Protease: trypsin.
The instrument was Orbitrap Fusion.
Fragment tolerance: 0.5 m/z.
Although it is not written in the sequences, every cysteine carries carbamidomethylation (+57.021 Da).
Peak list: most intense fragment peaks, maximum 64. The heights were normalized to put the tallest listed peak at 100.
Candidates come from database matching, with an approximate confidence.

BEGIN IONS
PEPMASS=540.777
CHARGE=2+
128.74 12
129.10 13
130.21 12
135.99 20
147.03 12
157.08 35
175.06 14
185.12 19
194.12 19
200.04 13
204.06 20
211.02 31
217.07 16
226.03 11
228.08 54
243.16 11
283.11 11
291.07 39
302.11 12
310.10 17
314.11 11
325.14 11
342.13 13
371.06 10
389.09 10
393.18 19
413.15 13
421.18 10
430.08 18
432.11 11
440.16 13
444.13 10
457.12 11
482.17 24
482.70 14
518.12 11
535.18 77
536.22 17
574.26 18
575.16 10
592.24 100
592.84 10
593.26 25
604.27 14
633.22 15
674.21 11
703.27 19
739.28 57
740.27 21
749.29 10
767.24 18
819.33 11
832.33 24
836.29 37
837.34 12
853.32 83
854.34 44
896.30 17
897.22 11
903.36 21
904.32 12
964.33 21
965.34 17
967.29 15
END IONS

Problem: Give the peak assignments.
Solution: y(1) = 147.03 | a(2) = 200.04 | y(2) = 204.06 | b(2)-17 = 211.02 | b(2) = 228.08 | y(3) = 291.07 | a(3) = 314.11 | b(3)-17 = 325.14 | b(3) = 342.13 | y(5) = 535.18 | y(5) isotope = 536.22 | y(6)-18 = 574.26 | y(6) = 592.24 | y(7) = 739.28 | y(7) isotope = 740.27 | y(8)-17 = 836.29 | y(8)-17 isotope = 837.34 | y(8) = 853.32 | y(8) isotope = 854.34 | y(9)-17 = 964.33 | y(9)-17 isotope = 965.34

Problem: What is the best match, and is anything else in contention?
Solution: VQNFGPFSGK
Probability correct: 0.99

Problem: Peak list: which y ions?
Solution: y1, y2, y3, y5, y6, y7 and y8.

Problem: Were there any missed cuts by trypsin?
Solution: Missed cleavages: none.

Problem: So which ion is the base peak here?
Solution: You are looking at y(6) at m/z 592.24, which corresponds to the last 6 residues (GPFSGK), charge 1+.

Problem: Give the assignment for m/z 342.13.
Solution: The peak at m/z 342.13 comes from b(3), that is, the first 3 residues (VQN), charge 1+.